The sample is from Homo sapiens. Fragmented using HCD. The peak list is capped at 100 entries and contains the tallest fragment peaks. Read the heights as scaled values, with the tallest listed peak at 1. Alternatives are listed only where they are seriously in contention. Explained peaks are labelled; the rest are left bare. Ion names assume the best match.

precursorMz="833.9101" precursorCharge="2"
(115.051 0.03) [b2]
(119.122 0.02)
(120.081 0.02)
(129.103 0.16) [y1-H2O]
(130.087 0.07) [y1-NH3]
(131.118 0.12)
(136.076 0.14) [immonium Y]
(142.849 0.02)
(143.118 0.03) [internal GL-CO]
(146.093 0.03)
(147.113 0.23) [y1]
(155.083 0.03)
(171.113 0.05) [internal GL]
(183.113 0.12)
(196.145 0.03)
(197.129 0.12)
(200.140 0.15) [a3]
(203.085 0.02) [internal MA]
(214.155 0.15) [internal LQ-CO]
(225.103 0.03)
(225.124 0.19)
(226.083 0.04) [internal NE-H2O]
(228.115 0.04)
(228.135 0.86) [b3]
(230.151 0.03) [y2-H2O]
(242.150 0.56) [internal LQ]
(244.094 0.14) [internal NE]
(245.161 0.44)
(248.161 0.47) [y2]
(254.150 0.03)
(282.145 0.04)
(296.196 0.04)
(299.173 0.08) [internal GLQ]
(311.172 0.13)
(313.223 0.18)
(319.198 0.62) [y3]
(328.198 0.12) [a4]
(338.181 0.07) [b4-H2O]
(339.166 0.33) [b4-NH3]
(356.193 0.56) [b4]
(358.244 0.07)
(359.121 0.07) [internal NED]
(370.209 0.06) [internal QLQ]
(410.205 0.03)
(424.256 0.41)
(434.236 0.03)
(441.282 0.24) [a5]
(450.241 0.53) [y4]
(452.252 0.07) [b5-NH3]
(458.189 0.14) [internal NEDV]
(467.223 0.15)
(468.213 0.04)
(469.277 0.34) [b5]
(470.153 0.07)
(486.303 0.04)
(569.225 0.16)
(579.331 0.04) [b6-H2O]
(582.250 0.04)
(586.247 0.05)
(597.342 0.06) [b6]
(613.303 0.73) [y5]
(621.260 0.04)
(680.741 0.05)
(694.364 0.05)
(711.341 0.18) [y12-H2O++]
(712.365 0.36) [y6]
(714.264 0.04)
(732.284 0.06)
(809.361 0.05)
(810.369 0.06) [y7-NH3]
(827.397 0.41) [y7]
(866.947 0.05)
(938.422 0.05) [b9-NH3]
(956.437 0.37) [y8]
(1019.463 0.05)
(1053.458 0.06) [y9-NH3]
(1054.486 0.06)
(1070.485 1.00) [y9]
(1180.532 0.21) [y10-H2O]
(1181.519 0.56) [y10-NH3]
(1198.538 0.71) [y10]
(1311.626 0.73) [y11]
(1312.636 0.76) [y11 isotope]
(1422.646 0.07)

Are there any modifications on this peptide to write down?
None to report.

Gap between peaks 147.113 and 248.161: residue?
Between the peaks lies a gap of 101.048, matching threonine (T), for which the residue mass is 101.048.

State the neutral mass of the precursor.
1665.806 Da. Working: subtract the proton mass 1.00728 from the m/z, then multiply by 2.

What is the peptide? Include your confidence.
GGLQLQNEDVYMATK
Confidence in the match: 99%
Runners-up: none found

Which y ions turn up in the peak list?
y1, y2, y3, y4, y5, y6, y7, y8, y9, y10 and y11.

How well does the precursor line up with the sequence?
The error is +1.5 ppm relative to the theoretical m/z of 833.9089.

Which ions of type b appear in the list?
b2, b3, b4, b5 and b6.

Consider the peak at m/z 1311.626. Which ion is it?
The peak at m/z 1311.626 comes from y11, that is, the last 11 residues (LQNEDVYMATK), charge 1+.